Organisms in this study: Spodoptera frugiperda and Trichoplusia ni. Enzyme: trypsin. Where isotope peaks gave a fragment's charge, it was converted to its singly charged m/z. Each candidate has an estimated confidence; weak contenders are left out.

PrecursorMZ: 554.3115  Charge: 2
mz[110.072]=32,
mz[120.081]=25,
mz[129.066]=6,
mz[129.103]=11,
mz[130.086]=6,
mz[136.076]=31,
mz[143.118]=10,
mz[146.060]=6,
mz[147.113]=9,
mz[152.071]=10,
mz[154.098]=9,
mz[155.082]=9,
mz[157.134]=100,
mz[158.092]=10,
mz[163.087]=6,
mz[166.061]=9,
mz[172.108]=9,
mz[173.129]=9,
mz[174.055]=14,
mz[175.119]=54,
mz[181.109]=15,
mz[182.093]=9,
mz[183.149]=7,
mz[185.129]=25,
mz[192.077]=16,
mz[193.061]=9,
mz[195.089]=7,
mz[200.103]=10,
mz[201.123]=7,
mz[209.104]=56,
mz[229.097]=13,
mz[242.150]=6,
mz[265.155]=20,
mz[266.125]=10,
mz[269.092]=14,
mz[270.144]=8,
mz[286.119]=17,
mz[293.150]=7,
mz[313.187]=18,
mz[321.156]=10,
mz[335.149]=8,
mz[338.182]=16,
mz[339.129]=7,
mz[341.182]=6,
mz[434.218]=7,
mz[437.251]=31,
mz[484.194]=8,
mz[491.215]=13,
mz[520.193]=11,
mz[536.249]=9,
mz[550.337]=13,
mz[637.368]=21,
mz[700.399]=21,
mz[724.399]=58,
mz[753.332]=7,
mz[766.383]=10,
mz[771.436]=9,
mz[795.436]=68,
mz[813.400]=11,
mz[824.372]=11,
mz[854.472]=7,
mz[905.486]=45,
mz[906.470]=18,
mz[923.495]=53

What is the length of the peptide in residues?
It contains 10 residues.

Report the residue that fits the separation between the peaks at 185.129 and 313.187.
The gap equals 128.058 and corresponds to glutamine (Q), which has a residue mass of 128.059.

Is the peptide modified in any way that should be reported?
No, none to report.

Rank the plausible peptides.
AIQASSIVYR
Match confidence: almost certain

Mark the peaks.
136.076: immonium Y | 157.134: a(2) | 158.092: y(1)-NH3 | 172.108: internal QA-CO | 173.129: internal SI-CO | 175.119: y(1) | 185.129: b(2) | 200.103: internal QA | 201.123: internal SI | 242.150: internal IQ | 313.187: b(3) | 321.156: y(2)-NH3 | 338.182: y(2) | 437.251: y(3) | 550.337: y(4) | 637.368: y(5) | 724.399: y(6) | 795.436: y(7) | 905.486: y(8)-H2O | 906.470: y(8)-NH3 | 923.495: y(8)